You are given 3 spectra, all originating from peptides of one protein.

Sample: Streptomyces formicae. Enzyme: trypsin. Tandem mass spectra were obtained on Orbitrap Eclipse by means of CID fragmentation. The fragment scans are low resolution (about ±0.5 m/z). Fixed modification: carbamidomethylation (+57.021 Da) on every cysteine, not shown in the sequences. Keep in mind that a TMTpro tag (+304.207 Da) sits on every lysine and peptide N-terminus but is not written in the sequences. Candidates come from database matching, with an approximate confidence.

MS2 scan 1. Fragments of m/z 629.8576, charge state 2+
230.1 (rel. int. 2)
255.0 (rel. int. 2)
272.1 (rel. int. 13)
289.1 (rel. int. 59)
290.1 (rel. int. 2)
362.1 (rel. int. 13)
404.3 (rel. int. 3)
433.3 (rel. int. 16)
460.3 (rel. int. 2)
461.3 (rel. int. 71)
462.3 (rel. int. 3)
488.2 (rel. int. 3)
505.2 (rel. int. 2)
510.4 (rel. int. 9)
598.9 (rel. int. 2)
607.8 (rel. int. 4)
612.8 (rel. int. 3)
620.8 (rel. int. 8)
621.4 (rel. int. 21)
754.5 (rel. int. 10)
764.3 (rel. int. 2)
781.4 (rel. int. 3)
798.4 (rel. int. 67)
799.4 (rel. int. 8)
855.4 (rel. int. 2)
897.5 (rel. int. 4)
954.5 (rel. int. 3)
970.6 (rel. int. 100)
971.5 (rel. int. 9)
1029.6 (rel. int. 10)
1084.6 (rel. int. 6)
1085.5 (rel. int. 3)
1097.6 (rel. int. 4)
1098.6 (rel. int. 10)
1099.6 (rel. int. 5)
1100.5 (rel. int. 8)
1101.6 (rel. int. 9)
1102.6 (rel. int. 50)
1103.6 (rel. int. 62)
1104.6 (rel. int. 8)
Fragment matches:
289.1,y2 +NR
404.3,y3 +D
505.2,y4 +T
798.4,y7 +PPV
897.5,y8 +V
362.1,b1 +G
461.3,b2 +V
754.5,b5 +PPV
855.4,b6 +T
970.6,b7 +D
1084.6,b8 +N
272.1,y2-NH3
488.2,y4-NH3
781.4,y7-NH3
433.3,a2
620.8,parent-H2O++
462.3,b2 isotope
799.4,y7 isotope
971.5,b7 isotope
1085.5,b8 isotope
Match: GVPPVTDNR
Probability: 0.99

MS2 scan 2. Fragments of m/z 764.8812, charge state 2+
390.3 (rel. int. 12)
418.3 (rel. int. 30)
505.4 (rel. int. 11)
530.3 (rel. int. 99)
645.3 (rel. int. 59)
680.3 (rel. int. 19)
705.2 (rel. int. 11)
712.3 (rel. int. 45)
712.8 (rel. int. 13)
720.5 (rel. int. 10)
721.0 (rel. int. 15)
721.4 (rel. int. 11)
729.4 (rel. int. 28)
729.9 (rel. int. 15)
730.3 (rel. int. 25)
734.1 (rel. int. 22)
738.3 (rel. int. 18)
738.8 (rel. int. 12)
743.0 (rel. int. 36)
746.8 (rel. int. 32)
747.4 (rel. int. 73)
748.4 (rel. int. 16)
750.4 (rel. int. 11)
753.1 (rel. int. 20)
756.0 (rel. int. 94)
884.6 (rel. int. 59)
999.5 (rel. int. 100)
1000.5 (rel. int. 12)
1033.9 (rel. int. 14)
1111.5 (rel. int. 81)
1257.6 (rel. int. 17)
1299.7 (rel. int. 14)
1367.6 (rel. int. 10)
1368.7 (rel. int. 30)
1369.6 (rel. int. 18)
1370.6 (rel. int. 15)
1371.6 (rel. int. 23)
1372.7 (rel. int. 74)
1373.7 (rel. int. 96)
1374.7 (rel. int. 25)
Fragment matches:
530.3,y5
645.3,y6 +D
1111.5,y10
418.3,b1 +I
505.4,b2 +S
884.6,b5 +TYD
999.5,b6 +D
1257.6,b9 +NGS
390.3,a1
756.0,parent-H2O++
1000.5,b6 isotope
Match: ISTYDDNGSPR
Probability: 0.99

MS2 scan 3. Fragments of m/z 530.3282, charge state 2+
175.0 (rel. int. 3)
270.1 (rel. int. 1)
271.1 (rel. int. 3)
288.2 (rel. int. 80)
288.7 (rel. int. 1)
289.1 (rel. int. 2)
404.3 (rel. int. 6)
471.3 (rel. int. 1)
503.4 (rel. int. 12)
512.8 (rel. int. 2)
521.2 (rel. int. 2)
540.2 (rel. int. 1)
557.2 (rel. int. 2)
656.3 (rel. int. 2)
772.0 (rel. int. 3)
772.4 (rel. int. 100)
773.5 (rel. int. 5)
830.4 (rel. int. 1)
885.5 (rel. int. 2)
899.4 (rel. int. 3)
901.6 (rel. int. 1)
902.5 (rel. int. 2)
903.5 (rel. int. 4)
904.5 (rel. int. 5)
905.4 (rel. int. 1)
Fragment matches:
175.0,y1 +R
288.2,y2 +L
656.3,y6
404.3,b1 +V
503.4,b2 +V
772.4,b5 +PGD
885.5,b6 +L
270.1,y2-H2O
271.1,y2-NH3
521.2,parent-H2O++
773.5,b5 isotope
Match: VVPGDLR
Probability: 0.95

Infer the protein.
cAMP-binding proteins-catabolite gene activator and regulatory subunit of cAMP-dependent protein kinase (KY5_2744, A0A291Q809).

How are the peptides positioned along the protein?
ISTYDDNGSPR (62-72), VVPGDLR (73-79), GVPPVTDNR (346-354).

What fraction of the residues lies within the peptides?
Of 462 residues, they cover 27 (6%).